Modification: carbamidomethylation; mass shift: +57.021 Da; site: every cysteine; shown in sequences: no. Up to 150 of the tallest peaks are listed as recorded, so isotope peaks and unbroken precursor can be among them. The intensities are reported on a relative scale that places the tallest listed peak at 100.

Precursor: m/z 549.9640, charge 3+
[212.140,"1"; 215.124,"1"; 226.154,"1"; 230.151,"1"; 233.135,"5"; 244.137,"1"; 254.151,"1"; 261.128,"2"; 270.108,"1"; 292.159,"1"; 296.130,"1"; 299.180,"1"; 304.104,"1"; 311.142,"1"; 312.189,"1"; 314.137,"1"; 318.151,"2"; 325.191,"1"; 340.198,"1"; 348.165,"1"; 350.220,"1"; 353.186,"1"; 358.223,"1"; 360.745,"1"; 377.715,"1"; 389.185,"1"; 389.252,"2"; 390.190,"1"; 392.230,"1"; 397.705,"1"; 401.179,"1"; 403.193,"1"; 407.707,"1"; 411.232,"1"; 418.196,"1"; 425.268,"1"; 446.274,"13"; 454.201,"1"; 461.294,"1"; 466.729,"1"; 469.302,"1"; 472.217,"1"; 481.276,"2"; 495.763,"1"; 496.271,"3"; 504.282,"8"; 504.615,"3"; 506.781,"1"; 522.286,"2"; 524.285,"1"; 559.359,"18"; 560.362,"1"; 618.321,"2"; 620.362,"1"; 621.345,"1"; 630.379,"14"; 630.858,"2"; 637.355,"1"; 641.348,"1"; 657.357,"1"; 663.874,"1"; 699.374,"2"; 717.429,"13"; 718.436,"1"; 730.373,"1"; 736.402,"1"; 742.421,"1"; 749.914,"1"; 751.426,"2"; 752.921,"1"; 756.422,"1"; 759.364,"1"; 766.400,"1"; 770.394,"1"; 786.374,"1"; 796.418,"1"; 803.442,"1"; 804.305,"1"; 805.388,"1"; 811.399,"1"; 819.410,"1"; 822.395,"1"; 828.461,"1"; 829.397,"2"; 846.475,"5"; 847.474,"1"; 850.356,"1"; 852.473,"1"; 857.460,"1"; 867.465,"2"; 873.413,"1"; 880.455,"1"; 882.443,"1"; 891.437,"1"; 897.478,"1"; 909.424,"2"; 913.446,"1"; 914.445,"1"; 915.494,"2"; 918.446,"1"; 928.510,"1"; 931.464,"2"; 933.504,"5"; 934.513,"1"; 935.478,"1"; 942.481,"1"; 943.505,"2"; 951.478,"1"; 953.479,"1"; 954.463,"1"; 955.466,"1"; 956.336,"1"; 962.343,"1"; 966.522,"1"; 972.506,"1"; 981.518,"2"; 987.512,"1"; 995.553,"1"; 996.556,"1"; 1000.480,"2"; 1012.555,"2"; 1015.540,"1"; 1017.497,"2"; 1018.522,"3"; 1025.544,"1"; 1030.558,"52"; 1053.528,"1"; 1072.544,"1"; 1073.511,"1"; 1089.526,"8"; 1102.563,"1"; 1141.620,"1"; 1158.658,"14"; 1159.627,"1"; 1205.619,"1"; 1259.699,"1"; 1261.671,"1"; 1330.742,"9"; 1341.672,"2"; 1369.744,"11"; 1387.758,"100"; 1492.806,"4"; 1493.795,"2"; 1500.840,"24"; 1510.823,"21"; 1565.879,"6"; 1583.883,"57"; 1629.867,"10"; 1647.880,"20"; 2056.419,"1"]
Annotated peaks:
y3	389.25
y4	446.27
y5	559.36
y7	717.43
y8	846.48
y9	933.50
y10	1030.56
y11	1158.66
y12	1259.70
y13	1330.74
y14	1387.76
y15	1500.84
b2	261.13
b3	318.15
b4	389.19
b6	618.32
b9	931.46
b11	1089.53
y4-NH3 2+	215.12
y8-H2O	828.46
y9-H2O	915.49
y10-H2O	1012.56
y10-H2O 2+	506.78
y11-NH3	1141.62
y12-H2O 2+	621.35
y13-NH3 2+	657.36
y14-H2O	1369.74
y15-NH3 2+	742.42
b3-CH4SO	254.15
b4-CH4SO	325.19
b5-H2O	472.22
b9-CH4SO	867.47
b9-H2O	913.45
b9-NH3	914.45
b10-H2O	1000.48
a2	233.14
precursor	1647.88
TK-H2O internal	212.14
KP internal	226.15
TK internal	230.15
PSE internal	314.14
b4 M+1	390.19
y5 M+1	560.36
y7 M+1	718.44
y8 M+1	847.47
y9 M+1	934.51
Best candidate: M[Oxidation]LGATKPSESALGTIR
Estimated probability: 99%
Close rivals: none close
Mods: oxidation on M1
Elemental formula: C69H122N20O24S
Calculated mass: 1646.8662 Da
Precursor error: +2.4 ppm
Intensity explained: 63%
Backbone bonds with an ion: 12 of 15
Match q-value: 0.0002
From protein: Nucleoside diphosphate kinase (AM587_10009963, W2IY18)
Measured neutral mass: 1646.870 Da
Order not shown by the fragments: S10-A11, T14-R16

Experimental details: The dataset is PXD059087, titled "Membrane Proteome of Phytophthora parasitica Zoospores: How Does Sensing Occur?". The sample was sourced from Phytophthora nicotianae. Recorded for this sample: material: zoospore flagella membrane fraction; time: zoospore stage; medium: V8 liquid medium, then 2% water agar for 7 days, zoospores released in water; extract: membrane-enriched (Mem-PER), SDS-PAGE gel band in-gel tryptic digest. enzyme=trypsin. The peptides were measured on timsTOF Pro.